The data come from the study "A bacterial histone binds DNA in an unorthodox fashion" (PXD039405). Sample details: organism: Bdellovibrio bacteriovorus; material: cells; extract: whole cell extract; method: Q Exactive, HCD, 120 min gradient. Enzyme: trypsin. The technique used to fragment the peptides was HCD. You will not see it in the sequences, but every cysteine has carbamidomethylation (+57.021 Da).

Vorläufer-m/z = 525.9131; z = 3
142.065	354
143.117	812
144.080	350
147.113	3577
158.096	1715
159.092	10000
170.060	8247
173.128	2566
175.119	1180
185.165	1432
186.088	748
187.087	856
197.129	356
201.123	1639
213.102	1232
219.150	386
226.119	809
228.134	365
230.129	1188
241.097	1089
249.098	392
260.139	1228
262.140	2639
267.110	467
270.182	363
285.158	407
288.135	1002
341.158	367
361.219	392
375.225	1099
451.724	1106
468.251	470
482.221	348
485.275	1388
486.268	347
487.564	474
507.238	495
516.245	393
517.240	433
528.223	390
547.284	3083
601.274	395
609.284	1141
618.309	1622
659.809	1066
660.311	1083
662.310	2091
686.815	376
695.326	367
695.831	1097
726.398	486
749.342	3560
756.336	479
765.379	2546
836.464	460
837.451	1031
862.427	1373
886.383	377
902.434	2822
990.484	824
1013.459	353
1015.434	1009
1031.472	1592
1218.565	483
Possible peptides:
1. WATWEHFNELDK: almost certain, 99%
PTMs: none; Formula: C74H98N18O21; Calculated monoisotopic mass: 1574.7154 Da; Matched intensity: 45%; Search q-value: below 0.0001; Taxon: Bdellovibrio bacteriovorus; Observed mass: 1574.717 Da; Stretches of unproven order: N8-E9
Matched peaks: y1 (147.11); y2 (262.14); y3 (375.23); y5 (618.31); y6 (765.38); y7 (902.43); y7++ (451.72); y8 (1031.47); y8++ (516.25); y9++ (609.28); y10++ (659.81); y11++ (695.33); y8-H2O (1013.46); y8-H2O++ (507.24); y11-NH3++ (686.82); b3-H2O (341.16); b8-NH3++ (528.22); a2 (230.13); int. EH-H2O (249.10); int. TW-CO (260.14); int. EH (267.11); int. TW (288.14); imm(W) (159.09); y10++ isotope (660.31)